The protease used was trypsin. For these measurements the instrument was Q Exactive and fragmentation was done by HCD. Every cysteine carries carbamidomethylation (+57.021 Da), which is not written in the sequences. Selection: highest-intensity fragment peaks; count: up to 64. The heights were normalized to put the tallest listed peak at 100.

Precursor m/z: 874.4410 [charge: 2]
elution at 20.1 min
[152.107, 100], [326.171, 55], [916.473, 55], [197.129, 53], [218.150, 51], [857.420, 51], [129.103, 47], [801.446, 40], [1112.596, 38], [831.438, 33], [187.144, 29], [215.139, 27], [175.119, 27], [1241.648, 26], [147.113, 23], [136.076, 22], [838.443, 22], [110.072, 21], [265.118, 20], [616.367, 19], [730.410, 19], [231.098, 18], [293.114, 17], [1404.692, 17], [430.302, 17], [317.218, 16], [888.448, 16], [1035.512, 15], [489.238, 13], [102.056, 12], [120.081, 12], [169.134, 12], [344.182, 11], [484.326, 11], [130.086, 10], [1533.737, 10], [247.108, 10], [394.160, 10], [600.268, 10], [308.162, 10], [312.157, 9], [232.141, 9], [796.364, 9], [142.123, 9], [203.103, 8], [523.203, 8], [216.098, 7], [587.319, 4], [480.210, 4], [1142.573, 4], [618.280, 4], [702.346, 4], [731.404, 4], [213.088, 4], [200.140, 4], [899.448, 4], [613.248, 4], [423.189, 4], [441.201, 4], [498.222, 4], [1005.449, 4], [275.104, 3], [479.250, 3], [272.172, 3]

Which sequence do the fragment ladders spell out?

The precursor's neutral mass is 1746.867 Da, given m/z 874.4410 and charge 2+.

y series, read from the C-terminus, beginning at water plus a proton (19.018):
y1 147.113: +128.095 = K
y2 218.150: +71.037 = A
y3 317.218: +99.068 = V
y4 430.302: +113.084 = L/I
y(n) 616.367: +186.065 = a mass that would fit W, or A + D, or E + G
y(n) 730.410: +114.043 = N
y(n) 801.446: +71.036 = A
y(n) 916.473: +115.027 = D
y(n) 1112.596: +196.123 = a mass that would fit P + V
y(n) 1241.648: +129.052 = E
y(n) 1404.692: +163.044 = Y
y(n) 1533.737: +129.045 = E
Step from the final y ion to the whole peptide (MH+): 214.14 = a mass that would fit L/I + T

The b ions, taken from the N-terminus, build up from a proton (1.007):
b2 215.139: +214.132 = a mass that would fit L/I + T
b3 344.182: +129.043 = E

These singly charged ions give only part of the sequence: [gap 214.132]EYE[gap 196.123]DAN[gap 186.065]LVAK. Each L may be isoleucine.

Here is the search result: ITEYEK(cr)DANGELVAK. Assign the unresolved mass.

214.132 = IT (calculated 214.132)
196.123 = K(cr) (calculated 196.121)
186.065 = GE (calculated 186.064)
Its calculated mass is 1746.868 Da, and the precursor gives 1746.867.

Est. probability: 99%
What each peak is:
m/z 147.113: y1+
m/z 218.150: y2+
m/z 317.218: y3+
m/z 430.302: y4+
m/z 616.367: y6+
m/z 730.410: y7+
m/z 801.446: y8+
m/z 916.473: y9+
m/z 1112.596: y10+
m/z 1241.648: y11+
m/z 1404.692: y12+
m/z 1533.737: y13+
m/z 215.139: b2+
m/z 344.182: b3+
m/z 129.103: y1-H2O+
m/z 130.086: y1-NH3+
m/z 200.140: y2-H2O+
m/z 899.448: y9-NH3+
m/z 197.129: b2-H2O+
m/z 326.171: b3-H2O+
m/z 489.238: b4-H2O+
m/z 618.280: b5-H2O+
m/z 187.144: a2+
m/z 203.103: int. TE-CO
m/z 213.088: int. TE-H2O
m/z 231.098: int. TE
m/z 265.118: int. EY-CO
m/z 275.104: int. EY-H2O
m/z 293.114: int. EY
m/z 312.157: int. K(cr)D
m/z 394.160: int. TEY
m/z 423.189: int. EK(cr)D-H2O
m/z 441.201: int. EK(cr)D
m/z 523.203: int. TEYE
m/z 102.056: immonium E
m/z 136.076: immonium Y